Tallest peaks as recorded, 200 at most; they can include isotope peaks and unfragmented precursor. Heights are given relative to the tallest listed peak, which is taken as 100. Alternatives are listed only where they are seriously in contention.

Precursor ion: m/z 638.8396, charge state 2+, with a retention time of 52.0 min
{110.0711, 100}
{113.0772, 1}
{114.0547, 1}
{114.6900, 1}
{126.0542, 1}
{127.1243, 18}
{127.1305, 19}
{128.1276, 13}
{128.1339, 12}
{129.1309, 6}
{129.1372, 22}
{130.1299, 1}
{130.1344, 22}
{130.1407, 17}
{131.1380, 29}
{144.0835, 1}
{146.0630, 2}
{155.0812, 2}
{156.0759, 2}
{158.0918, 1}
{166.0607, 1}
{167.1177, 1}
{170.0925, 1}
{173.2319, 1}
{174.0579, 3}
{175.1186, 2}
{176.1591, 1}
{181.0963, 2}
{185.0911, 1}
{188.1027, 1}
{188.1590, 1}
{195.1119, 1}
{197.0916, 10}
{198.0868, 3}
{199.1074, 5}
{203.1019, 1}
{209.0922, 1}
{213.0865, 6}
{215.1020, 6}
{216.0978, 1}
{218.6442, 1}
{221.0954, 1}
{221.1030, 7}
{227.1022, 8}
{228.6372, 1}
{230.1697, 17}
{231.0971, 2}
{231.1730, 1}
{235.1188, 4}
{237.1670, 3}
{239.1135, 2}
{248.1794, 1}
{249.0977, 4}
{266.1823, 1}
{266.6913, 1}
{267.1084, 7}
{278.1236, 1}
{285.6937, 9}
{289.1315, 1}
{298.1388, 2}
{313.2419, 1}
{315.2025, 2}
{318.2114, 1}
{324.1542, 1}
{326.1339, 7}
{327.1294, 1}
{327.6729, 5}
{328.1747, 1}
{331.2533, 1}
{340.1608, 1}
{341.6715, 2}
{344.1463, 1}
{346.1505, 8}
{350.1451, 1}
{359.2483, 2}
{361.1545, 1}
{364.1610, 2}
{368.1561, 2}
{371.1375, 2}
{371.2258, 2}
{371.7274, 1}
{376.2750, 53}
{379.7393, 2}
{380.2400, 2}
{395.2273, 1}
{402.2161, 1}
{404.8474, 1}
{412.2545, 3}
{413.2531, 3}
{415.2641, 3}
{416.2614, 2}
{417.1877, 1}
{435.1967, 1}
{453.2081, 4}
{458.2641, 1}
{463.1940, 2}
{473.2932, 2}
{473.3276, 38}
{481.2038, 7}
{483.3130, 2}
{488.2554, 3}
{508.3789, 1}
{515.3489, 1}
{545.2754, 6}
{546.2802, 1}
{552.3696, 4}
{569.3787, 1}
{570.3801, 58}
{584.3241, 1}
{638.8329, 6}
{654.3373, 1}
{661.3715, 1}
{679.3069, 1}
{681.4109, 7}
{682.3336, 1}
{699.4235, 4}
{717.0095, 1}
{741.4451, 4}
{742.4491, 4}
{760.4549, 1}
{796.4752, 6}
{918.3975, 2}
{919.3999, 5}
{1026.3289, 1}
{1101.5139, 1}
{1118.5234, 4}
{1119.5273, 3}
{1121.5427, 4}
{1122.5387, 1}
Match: [Acetyl]-ATEHPEPPK[TMT6plex]
Conf.: 99%
Mods: acetylation on the N-terminus and a TMT 6/10/11-plex tag on K9; Share of listed intensity explained: 78%; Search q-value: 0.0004; Observed mass: 1275.665 Da; Order not fixed by the main ion series: none
Peak labels: 376.28 [y1], 473.33 [y2], 570.38 [y3], 699.42 [y4], 796.48 [y5], 114.05 [b1], 215.10 [b2], 344.15 [b3], 481.20 [b4], 359.25 [y1-NH3], 552.37 [y3-H2O], 681.41 [y4-H2O], 458.26 [y6-H2O++], 197.09 [b2-H2O], 326.13 [b3-H2O], 463.19 [b4-H2O], 453.21 [a4], 167.12 [PP-CO internal], 195.11 [PP internal], 199.11 [PE-CO internal], 203.10 [TE-CO internal], 209.09 [PE-H2O internal], 213.09 [TE-H2O internal], 227.10 [PE internal], 231.10 [TE internal], 235.12 [HP internal], 239.11 [EH-CO internal], 249.10 [EH-H2O internal], 267.11 [EH internal], 324.15 [PEP internal], 346.15 [EHP-H2O internal], 350.15 [TEH-H2O internal], 364.16 [EHP internal], 368.16 [TEH internal], 110.07 [immonium H], 230.17 [whole tag], 127.12 [reporter ion], 127.13 [reporter ion], 128.13 [reporter ion], 128.13 [reporter ion], 129.13 [reporter ion], 129.14 [reporter ion], 130.13 [reporter ion], 130.13 [reporter ion], 130.14 [reporter ion], 131.14 [reporter ion], 231.17 [whole tag iso1]

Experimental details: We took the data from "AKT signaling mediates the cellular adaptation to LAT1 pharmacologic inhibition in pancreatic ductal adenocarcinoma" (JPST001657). Species: Homo sapiens. The sample: strain: MIA PaCa-2; material: cells. Digested with trypsin. Data acquired on Q Exactive.